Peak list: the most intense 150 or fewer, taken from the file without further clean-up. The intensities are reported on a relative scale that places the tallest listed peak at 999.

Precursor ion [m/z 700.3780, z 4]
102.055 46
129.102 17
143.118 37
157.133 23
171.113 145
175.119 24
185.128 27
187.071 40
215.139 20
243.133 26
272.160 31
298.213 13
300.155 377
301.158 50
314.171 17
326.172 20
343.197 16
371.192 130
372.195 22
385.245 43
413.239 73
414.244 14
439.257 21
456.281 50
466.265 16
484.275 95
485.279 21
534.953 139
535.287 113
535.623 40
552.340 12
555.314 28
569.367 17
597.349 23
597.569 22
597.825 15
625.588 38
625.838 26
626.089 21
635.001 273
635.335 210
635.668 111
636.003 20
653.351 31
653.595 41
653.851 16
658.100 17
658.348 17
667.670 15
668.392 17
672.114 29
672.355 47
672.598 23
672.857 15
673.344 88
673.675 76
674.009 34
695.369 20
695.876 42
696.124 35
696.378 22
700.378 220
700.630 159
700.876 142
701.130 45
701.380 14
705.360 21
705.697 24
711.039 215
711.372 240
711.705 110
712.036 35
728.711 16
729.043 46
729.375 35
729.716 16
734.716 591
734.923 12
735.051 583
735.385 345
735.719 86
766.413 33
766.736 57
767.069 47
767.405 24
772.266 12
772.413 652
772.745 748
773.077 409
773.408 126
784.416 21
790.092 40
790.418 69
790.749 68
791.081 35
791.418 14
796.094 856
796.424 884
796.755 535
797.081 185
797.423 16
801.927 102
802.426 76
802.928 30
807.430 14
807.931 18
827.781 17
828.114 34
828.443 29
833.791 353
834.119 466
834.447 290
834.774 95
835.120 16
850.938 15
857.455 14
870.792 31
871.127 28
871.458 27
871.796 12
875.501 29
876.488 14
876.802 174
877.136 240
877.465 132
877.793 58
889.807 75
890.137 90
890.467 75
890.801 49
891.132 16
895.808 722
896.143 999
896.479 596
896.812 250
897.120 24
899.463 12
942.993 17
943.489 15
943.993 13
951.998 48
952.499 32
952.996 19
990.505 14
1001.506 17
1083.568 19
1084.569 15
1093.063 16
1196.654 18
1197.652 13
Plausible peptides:
1) IGELALALDGKDGRGWRDTAIQSLSR: 99%
PTMs: none
Molecular formula: C120H200N38O39
Monoisotopic mass: 2797.4835 Da
Intensity explained: 88%
Protein: Sel1 domain protein repeat-containing protein (Amuc_2163, B2UPU2)
Species: Akkermansia muciniphila
Measured neutral mass: 2797.483 Da
Residues whose order the peaks leave open: G10-D12, G13-R14, G15-D18, T19-S25
Peak labels:
102.055  immonium E
143.118  a2+
157.133  internal LA-CO
171.113  b2+
175.119  y1+
185.128  internal LA
187.071  internal GE
215.139  internal EL-CO
243.133  internal EL
272.160  a3+
298.213  internal LAL
300.155  b3+
301.158  b3+ isotope
314.171  internal ELA
371.192  internal GELA
372.195  internal GELA isotope
385.245  a4+
413.239  b4+
414.244  b4+ isotope
456.281  a5+
466.265  b5-H2O+
484.275  b5+
485.279  b5+ isotope
534.953  y14+++
535.287  y14+++ isotope
535.623  y14+++ 2nd isotope
625.588  y23++++
625.838  y23++++ isotope
626.089  y23++++ 2nd isotope
635.001  y17+++
635.335  y17+++ isotope
635.668  y17+++ 2nd isotope
636.003  y17+++ 3rd isotope
658.348  y11-NH3++
668.392  b7+
673.344  y18+++
673.675  y18+++ isotope
674.009  y18+++ 2nd isotope
695.369  y12++
695.876  precursor-H2O++++
696.124  precursor-NH3++++
696.378  precursor-NH3++++ isotope
700.378  precursor++++
700.630  precursor++++ isotope
700.876  precursor++++ 2nd isotope
701.130  precursor++++ 3rd isotope
711.039  y19+++
711.372  y19+++ isotope
711.705  y19+++ 2nd isotope
712.036  y19+++ 3rd isotope
734.716  y20+++
735.051  y20+++ isotope
735.385  y20+++ 2nd isotope
735.719  y20+++ 3rd isotope
772.413  y21+++
772.745  y21+++ isotope
773.077  y21+++ 2nd isotope
773.408  y21+++ 3rd isotope
796.094  y22+++
796.424  y22+++ isotope
796.755  y22+++ 2nd isotope
801.927  y14++
802.426  y14++ isotope
802.928  y14++ 2nd isotope
833.791  y23+++
834.119  y23+++ isotope
834.447  y23+++ 2nd isotope
834.774  y23+++ 3rd isotope
875.501  y8+
876.802  y24+++
877.136  y24+++ isotope
877.465  y24+++ 2nd isotope
877.793  y24+++ 3rd isotope
895.808  y25+++
896.143  y25+++ isotope
896.479  y25+++ 2nd isotope
896.812  y25+++ 3rd isotope
942.993  y17-H2O++
943.489  y17-H2O++ isotope
943.993  y17-H2O++ 2nd isotope
951.998  y17++
952.499  y17++ isotope
952.996  y17++ 2nd isotope
1093.063  y20-NH3++
1196.654  b12+
1197.652  b12+ isotope

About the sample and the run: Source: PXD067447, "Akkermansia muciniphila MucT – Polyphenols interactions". The biological source of the sample is Akkermansia muciniphila ATCC BAA-835. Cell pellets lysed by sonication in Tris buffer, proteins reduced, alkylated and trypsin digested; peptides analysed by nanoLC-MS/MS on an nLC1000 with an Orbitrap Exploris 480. Recorded for this sample: strain: MucT (ATCC BAA-835); material: cells; medium: basal medium; treatment: vehicle control; time: 21 h. Cleaved with trypsin. Mass spectrometer Orbitrap Exploris 480, fragmentation HCD.